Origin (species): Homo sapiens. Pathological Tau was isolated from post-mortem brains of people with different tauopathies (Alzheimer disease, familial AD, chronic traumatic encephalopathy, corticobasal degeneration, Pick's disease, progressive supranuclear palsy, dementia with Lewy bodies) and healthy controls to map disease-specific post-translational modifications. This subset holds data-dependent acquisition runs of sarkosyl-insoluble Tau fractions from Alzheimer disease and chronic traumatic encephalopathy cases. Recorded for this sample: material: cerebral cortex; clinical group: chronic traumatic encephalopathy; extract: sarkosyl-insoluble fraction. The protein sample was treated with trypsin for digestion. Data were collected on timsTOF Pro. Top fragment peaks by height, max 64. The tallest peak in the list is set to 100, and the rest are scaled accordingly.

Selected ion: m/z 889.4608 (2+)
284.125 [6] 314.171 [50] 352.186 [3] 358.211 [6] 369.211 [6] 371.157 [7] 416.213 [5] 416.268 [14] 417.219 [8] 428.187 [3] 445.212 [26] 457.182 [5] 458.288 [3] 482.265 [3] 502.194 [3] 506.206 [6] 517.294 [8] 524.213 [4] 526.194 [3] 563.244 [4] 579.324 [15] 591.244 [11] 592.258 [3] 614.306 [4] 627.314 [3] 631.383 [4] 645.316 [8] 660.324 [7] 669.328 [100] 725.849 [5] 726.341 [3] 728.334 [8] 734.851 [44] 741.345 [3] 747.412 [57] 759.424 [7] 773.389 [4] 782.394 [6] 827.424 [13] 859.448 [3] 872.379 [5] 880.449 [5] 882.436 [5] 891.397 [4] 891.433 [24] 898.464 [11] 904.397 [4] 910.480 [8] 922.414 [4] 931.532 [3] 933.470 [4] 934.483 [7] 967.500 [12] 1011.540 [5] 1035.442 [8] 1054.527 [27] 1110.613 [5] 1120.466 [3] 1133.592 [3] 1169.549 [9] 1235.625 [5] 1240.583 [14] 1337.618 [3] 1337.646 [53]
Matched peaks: 416.213 b4; 517.294 y4; 627.314 b6-18; 645.316 b6; 759.424 y6; 773.389 y13-18^2; 782.394 y13^2; 827.424 b8-18; 880.449 p-18^2; 933.470 y7; 1133.592 y9
Call: LTNSQTSLC[Propionamide]EILQEK (prob. 0.90)
Modified residues: propionamide on C9; Error: +8.0 ppm; Bond coverage: 6 of 14; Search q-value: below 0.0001; Protein: Adenylate cyclase type 9 (ADCY9, O60503); Location: 685-699; Organism: Homo sapiens; Neutral mass: 1776.907 Da; Order taken from the database: L1-T2, N3-S4, Q5-T6, S7-L8, E10-I11, L12-K15